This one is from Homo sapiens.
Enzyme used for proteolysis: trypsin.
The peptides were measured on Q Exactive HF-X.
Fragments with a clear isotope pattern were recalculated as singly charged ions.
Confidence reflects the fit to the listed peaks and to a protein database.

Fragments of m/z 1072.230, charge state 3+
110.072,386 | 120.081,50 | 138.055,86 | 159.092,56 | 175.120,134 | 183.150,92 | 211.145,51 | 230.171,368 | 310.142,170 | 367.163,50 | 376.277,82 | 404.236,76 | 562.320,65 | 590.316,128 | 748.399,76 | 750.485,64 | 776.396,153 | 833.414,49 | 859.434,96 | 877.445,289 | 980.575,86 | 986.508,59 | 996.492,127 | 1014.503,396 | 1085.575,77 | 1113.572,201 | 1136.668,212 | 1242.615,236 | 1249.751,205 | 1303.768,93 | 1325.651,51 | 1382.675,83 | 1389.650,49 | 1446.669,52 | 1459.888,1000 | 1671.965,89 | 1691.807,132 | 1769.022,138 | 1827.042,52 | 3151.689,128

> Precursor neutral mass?
3213.668 Da = 3 × (m/z − 1.00728).

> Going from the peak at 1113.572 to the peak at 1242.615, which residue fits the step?
Difference 129.043, in line with glutamate (E) (residue mass 129.043).

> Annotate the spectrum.
1459.888 = y11, 1014.503 = b6, 110.072 = immonium H, 230.171 = tag ion, 877.445 = b5, 1242.615 = b8, 1136.668 = y8, 1249.751 = y9, 1113.572 = b7, 310.142 = internal PPD, 776.396 = b4, 1769.022 = y14, 175.120 = y1, 1691.807 = b13-CH4SO, 590.316 = b3, 996.492 = b6-H2O, 859.434 = b5-H2O, 183.150 = internal PI-CO, 1671.965 = y13, 980.575 = y6, 1382.675 = b10-CH4SO, 1085.575 = a7, 404.236 = b2, 748.399 = a4, 562.320 = a3, 750.485 = y4, 986.508 = a6, 159.092 = immonium W, 1446.669 = b10, 1325.651 = b9-CH4SO, 211.145 = internal PI, 120.081 = immonium F, 367.163 = internal GPPD, 1389.650 = b9

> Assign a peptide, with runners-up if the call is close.
[TMT6plex]-SSWWTHVEM[Oxidation]GPPDPILGVTEAFK[TMT6plex]R (confidence 99%)

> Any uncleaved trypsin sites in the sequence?
After K23; 1 in total.

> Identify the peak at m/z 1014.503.
What appears at m/z 1014.503 is b6, namely the first 6 residues (SSWWTH), charge 1+.

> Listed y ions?
y1, y4, y6, y8, y9, y11, y13 and y14.

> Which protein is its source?
Aspartate aminotransferase, mitochondrial (GOT2, P00505), residues 30 to 53.